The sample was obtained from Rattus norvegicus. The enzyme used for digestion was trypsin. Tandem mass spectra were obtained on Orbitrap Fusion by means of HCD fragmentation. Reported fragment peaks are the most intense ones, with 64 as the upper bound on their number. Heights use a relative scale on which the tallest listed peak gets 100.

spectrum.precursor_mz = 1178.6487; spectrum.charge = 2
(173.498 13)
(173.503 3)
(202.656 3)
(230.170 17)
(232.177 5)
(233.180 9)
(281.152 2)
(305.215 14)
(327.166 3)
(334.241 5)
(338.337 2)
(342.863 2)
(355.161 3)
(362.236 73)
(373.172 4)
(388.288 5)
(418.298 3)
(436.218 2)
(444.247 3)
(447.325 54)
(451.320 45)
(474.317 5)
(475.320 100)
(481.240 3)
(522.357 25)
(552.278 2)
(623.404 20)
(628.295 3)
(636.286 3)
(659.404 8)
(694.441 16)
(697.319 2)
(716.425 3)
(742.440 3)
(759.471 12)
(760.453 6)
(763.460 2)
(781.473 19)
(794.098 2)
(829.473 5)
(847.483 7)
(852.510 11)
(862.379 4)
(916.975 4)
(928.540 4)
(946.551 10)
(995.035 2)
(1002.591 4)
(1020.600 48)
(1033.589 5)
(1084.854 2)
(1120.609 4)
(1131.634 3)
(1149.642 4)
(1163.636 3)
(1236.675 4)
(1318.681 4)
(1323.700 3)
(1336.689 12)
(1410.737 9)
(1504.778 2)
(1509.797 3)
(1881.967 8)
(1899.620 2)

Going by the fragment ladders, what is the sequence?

The precursor m/z of 1178.6487 at charge 2+ translates to a neutral mass of 2355.283 Da.

y ladder (C-terminus first), start = water + proton (19.018):
y1 451.320: +432.302 = K(+304.21)
y2 522.357: +71.037 = A
y3 623.404: +101.047 = T
y4 694.441: +71.037 = A
y5 781.473: +87.032 = S
y6 852.510: +71.037 = A
y8 1020.600: +168.090 = tentatively A + P, order unknown
y9 1149.642: +129.042 = E
y10 1236.675: +87.033 = S
y11 1323.700: +87.025 = S
y12 1410.737: +87.037 = S
y13 1509.797: +99.060 = V
y ion 1881.967: +372.170 = a mass that would fit W + W
From the last y ion to the intact peptide (MH+): 474.32 = tentatively A + V, or G + L/I, after taking off the terminal +304.21, order unknown

Stepping through the b ions from the N-terminus, beginning from a proton (1.007):
b1 362.236: +361.229 = G with the terminal +304.21
b2 475.320: +113.084 = L/I
b4 659.404: +184.084 = tentatively P + S, order unknown
b5 760.453: +101.049 = T
b6 847.483: +87.030 = S
b7 946.551: +99.068 = V
b8 1033.589: +87.038 = S
b9 1120.609: +87.020 = S
b11 1336.689: +216.080 = tentatively D + T, or E + S, order unknown
b13 1504.778: +168.089 = tentatively A + P, order unknown

So far the sequence reads [TMTpro]-GL<184.084>TSVSSSE<168.089>ASATAK[TMTpro], with masses in place of the unread parts. L is written for L/I.

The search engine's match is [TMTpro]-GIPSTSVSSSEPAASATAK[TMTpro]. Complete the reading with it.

PS weighs 184.085, for the gap of 184.084.
PA weighs 168.090, for the gap of 168.089.
Total: 2355.278 Da calculated, 2355.283 Da from the precursor.

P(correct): 99%
Peaks accounted for: intact tag (305.22), int. PAAS (327.17), a1+ (334.24), b1+ (362.24), int. PSTS (373.17), a2+ (447.33), y1+ (451.32), b2+ (475.32), y2+ (522.36), y3+ (623.40), b4+ (659.40), y4+ (694.44), b5-H2O+ (742.44), b5+ (760.45), y5-H2O+ (763.46), y5+ (781.47), b6-H2O+ (829.47), b6+ (847.48), y6+ (852.51), b7-H2O+ (928.54), b7+ (946.55), y8-H2O+ (1002.59), y8+ (1020.60), b8+ (1033.59), b9+ (1120.61), y9-H2O+ (1131.63), y9+ (1149.64), y10+ (1236.68), b11-H2O+ (1318.68), y11+ (1323.70), b11+ (1336.69), y12+ (1410.74), b13+ (1504.78), y13+ (1509.80), y17+ (1881.97)